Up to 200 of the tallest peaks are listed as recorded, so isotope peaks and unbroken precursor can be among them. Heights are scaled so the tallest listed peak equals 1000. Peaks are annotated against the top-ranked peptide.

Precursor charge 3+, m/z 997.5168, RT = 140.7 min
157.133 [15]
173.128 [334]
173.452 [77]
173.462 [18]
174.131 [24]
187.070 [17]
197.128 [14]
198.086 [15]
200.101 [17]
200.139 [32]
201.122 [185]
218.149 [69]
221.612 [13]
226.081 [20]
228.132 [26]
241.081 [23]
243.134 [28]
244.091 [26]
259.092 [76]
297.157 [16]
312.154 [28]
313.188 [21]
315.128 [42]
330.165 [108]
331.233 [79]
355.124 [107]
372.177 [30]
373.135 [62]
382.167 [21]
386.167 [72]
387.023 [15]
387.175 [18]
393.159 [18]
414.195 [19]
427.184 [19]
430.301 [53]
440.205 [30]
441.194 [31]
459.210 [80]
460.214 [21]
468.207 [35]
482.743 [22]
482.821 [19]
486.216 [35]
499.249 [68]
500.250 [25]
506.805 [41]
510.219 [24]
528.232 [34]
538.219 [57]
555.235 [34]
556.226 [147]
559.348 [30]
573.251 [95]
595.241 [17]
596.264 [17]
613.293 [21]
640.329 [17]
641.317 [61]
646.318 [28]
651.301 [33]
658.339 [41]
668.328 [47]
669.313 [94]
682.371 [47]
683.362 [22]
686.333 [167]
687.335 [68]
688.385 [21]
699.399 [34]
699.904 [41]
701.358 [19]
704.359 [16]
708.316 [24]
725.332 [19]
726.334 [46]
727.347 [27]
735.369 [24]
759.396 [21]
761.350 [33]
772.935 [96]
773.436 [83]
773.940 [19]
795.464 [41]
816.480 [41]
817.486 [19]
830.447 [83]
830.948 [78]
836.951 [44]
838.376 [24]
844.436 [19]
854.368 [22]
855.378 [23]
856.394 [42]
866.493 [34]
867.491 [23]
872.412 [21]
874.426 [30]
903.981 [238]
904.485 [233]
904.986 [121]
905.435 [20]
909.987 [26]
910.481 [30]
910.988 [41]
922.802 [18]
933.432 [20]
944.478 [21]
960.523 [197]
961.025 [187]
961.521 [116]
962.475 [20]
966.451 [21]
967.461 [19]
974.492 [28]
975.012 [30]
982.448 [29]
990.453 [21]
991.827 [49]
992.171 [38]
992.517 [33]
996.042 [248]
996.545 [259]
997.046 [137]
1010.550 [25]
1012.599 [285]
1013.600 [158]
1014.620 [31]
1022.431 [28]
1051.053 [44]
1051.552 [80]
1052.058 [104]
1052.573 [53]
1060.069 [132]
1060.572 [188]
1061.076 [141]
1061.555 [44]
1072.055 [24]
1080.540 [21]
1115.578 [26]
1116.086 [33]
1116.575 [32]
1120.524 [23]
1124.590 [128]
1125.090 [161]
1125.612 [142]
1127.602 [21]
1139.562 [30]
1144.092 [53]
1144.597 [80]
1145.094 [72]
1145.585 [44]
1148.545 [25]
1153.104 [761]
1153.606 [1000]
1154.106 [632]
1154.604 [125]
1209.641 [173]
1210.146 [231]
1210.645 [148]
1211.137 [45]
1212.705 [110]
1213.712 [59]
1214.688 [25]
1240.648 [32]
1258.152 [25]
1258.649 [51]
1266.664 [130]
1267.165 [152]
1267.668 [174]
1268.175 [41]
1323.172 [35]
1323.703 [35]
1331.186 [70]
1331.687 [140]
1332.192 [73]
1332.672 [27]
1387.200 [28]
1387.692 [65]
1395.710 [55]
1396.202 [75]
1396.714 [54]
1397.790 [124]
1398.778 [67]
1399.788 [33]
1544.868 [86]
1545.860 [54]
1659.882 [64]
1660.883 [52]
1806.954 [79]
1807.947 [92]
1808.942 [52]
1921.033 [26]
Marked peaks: a2 173.128; a2+i 174.131; internal GE 187.070; internal PV 197.128; internal QA 200.101; y2-H2O 200.139; b2 201.122; y2 218.149; internal EN-H2O 226.081; internal NL 228.132; internal EE-H2O 241.081; internal LE 243.134; internal EN 244.091; internal EE 259.092; b3-H2O 312.154; internal QAI 313.188; internal GEQ 315.128; b3 330.165; y3 331.233; internal EEN-H2O 355.124; internal LEE 372.177; internal EEN 373.135; internal GEQA 386.167; internal ENLG 414.195; y4 430.301; b4-H2O 441.194; b4 459.210; b4+i 460.214; internal LEEN 486.216; y9^2 506.805; b5-H2O 555.235; b5-NH3 556.226; y5 559.348; b5 573.251; a6 658.339; b6-H2O 668.328; b6-NH3 669.313; internal PVKEEV 682.371; b6 686.333; b6+i 687.335; y6 688.385; y13^2 699.399; y13^2+i 699.904; b7-NH3 726.334; y14^2 772.935; y14^2+i 773.436; y14^2+2i 773.940; y7 816.480; y7+i 817.486; y15^2 830.447; y15^2+i 830.948; y16^2 903.981; y16^2+i 904.485; y16^2+2i 904.986; y17^2 960.523; y17^2+i 961.025; y17^2+2i 961.521; b9-H2O 982.448; y9 1012.599; y9+i 1013.600; y19-NH3^2 1051.552; y19-NH3^2+i 1052.058; y19^2 1060.069; y19^2+i 1060.572; y19^2+2i 1061.076; y20-H2O^2 1115.578; y20-H2O^2+i 1116.086; y20^2 1124.590; y20^2+i 1125.090; y21-H2O^2 1144.092; y21-H2O^2+i 1144.597; y21-H2O^2+2i 1145.094; y21^2 1153.104; y21^2+i 1153.606; y21^2+2i 1154.106; y21^2+3i 1154.604; y22^2 1209.641; y22^2+i 1210.146; y22^2+2i 1210.645; y22^2+3i 1211.137; y11 1212.705; y11+i 1213.712; y23-NH3^2 1258.152; y23-NH3^2+i 1258.649; y23^2 1266.664; y23^2+i 1267.165; y23^2+2i 1267.668; y23^2+3i 1268.175; y24^2 1331.186; y24^2+i 1331.687; y24^2+2i 1332.192; b25^2 1387.200; b25^2+i 1387.692; y25^2 1395.710; y25^2+i 1396.202; y25^2+2i 1396.714; y13 1397.790; y14 1544.868; y14+i 1545.860; y15 1659.882; y15+i 1660.883; y16 1806.954; y16+i 1807.947; y16+2i 1808.942
Best hit: SLEENLGEQAIFDFGQSLPVKEEVLAK 99%
Modifications: none | Molecular formula: C134H212N32O45 | Precursor error: +0.0 ppm | Cleavages seen: 20 of 26 | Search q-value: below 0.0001 | From protein: Pyruvate synthase (nifJ, C0D1Y1) | Species: [Clostridium] asparagiforme | Precursor neutral mass: 2989.529 Da

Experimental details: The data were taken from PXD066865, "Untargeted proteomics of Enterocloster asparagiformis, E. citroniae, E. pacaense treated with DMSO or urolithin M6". The sample: material: cell lysate; treatment: vehicle (DMSO); time: 4 h. Digestion of the proteins employed trypsin. For these measurements the instrument was Orbitrap Fusion.